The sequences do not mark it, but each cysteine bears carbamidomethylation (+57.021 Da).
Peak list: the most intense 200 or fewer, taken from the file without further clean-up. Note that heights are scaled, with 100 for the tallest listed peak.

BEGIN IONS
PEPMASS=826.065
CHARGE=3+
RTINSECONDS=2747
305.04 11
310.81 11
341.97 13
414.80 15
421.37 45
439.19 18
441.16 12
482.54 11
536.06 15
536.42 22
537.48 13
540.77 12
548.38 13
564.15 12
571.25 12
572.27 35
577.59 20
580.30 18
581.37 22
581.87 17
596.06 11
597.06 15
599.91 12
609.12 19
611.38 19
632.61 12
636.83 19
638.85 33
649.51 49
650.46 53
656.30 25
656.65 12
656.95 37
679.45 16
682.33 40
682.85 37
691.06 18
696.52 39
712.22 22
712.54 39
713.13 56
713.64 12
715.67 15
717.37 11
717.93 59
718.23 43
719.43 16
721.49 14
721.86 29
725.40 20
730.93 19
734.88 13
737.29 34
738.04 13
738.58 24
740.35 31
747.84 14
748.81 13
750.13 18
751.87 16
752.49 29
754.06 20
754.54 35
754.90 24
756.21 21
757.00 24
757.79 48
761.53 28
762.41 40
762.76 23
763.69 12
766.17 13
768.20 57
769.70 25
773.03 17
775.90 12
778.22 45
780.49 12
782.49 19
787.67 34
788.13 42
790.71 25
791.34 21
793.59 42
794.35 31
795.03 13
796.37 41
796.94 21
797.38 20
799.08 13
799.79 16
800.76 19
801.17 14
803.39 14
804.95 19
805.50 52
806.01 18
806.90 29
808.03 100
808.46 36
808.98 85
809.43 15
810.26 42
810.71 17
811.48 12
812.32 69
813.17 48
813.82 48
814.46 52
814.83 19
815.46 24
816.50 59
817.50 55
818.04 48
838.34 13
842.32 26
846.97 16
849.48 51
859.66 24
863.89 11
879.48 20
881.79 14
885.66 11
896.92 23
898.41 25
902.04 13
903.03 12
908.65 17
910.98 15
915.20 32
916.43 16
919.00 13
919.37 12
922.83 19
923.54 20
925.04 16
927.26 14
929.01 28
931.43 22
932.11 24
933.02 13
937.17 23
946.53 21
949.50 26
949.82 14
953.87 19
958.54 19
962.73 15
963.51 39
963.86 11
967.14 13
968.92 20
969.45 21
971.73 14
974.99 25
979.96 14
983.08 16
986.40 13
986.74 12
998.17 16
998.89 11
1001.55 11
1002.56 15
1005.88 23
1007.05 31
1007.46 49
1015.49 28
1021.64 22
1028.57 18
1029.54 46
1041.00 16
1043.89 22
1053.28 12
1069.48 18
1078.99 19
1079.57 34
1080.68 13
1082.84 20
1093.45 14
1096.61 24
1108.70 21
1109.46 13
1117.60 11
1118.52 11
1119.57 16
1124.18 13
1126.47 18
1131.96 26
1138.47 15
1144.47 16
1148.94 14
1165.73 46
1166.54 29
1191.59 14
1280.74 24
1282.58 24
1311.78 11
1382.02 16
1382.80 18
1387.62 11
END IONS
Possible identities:
  SQNHLTNGDKTDSDNSLIDVFR (prob. 99%)
Modified residues: none; Molecular formula: C102H162N32O40; Matched intensity: 11%; Bond coverage: 10 of 21
Fragment ions:
421.37 y3
536.42 y4
580.30 b5
649.51 y5
656.65 b12^2+
757.79 b14^2+
762.41 y6
814.46 b15^2+
849.48 y7
963.51 y8
1005.88 y18^2+
1028.57 b19^2+
1165.73 y10
1166.54 y10 isotope
1280.74 y11
1311.78 b12

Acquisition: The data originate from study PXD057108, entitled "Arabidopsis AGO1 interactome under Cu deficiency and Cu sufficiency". The sample was sourced from Arabidopsis thaliana. Recorded for this sample: strain: Col-0; material: seedlings; time: 12 days growth; extract: Strep-Tactin affinity purification of TST-AGO1 complexes. The proteins had been digested by trypsin. For these measurements the instrument was Orbitrap Fusion and fragmentation was done by CID. The fragment scans are low resolution (about ±0.5 m/z).